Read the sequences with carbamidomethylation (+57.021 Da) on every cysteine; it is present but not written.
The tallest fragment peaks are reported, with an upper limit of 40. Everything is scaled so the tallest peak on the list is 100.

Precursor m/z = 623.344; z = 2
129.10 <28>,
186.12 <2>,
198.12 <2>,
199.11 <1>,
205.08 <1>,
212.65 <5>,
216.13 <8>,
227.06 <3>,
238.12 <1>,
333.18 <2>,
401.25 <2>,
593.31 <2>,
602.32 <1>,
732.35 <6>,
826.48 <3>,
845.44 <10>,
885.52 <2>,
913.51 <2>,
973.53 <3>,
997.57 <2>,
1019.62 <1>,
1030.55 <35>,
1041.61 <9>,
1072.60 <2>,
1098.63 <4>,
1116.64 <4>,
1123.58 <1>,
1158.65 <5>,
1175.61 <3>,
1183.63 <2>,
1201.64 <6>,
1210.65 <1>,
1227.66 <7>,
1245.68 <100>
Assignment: unidentified
Neutral mass: 1244.673 Da

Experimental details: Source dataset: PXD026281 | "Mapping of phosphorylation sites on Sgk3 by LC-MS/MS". Biological source: Homo sapiens. Digestion: Glu-C. The experiment used Q Exactive as its mass spectrometer. Fragments with a clear isotope pattern were recalculated as singly charged ions.